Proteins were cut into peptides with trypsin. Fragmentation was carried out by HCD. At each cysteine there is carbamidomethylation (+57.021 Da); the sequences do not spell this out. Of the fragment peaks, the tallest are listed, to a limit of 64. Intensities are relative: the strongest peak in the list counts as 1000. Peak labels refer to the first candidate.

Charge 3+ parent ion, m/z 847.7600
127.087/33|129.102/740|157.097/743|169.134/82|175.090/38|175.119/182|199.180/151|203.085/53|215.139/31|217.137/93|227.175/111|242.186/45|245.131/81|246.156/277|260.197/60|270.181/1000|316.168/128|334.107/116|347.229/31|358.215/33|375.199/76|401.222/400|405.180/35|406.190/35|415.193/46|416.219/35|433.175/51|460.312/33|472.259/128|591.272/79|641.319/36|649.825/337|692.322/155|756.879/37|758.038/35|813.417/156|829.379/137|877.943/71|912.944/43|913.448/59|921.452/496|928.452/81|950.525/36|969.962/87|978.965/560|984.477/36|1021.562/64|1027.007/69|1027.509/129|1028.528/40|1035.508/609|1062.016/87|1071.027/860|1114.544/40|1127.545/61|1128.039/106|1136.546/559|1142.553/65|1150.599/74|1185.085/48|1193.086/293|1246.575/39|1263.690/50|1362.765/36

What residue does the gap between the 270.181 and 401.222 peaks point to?
Here the gap is 131.041, a match for methionine (M) with its residue mass of 131.040.

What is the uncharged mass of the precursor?
The calculation (m/z − 1.00728) × 3 returns 2540.258 Da.

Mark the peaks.
270.181 -> b2; 1071.027 -> y19²⁺; 157.097 -> b1; 129.102 -> a1; 1035.508 -> y18²⁺; 978.965 -> y17²⁺; 1136.546 -> y20²⁺; 921.452 -> y16²⁺; 401.222 -> b3; 649.825 -> y11²⁺; 1193.086 -> y21²⁺; 246.156 -> y2; 175.119 -> y1; 813.417 -> y14²⁺; 692.322 -> y6; 829.379 -> y7; 1027.509 -> y9; 316.168 -> int LMA; 472.259 -> b4; 1128.039 -> y20-NH3²⁺; 217.137 -> int LM-CO; 1062.016 -> y19-H2O²⁺; 969.962 -> y17-H2O²⁺; 928.452 -> y8; 245.131 -> int LM; 591.272 -> y5; 375.199 -> y3; 877.943 -> y15²⁺; 1142.553 -> y10; 1127.545 -> y20-H2O²⁺; 913.448 -> y16-NH3²⁺ iso1; 203.085 -> int MA; 415.193 -> y7²⁺; 242.186 -> a2; 912.944 -> y16-NH3²⁺; 175.090 -> int MA-CO; 756.879 -> y13²⁺; 758.038 -> y20³⁺; 406.190 -> y7-H2O²⁺

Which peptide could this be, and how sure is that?
[+43.0058]-ILMAIDSELVDRDVVHTSEEAR [confident, 99%]